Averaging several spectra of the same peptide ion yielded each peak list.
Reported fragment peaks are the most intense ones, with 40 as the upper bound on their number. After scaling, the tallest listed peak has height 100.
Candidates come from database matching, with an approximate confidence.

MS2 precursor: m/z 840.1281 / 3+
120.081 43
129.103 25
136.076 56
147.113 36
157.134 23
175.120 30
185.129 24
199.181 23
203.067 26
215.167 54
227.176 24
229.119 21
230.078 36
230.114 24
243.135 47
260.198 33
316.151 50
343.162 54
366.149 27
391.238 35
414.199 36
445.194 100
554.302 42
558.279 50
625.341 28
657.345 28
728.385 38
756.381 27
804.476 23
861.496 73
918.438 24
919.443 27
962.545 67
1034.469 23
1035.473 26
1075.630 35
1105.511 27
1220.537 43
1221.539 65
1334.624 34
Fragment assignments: imm F 120.081; y1 175.120; b2 230.114; y7 804.476; y8 861.496; b9 918.438; b9+i 919.443; y9 962.545; y10 1075.630
Interpretation: TQAGQMSITPTTLLLTGFAQVLAR 90%
Modified residues: none
Formula: C111H188N30O34S
Backbone bonds with an ion: 7 of 23
Order not fixed by the main ion series: T1-Q2, A3-T9, P10-L14, F18-A23

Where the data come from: Sample source (organism): Escherichia coli. Precursors were fragmented using HCD.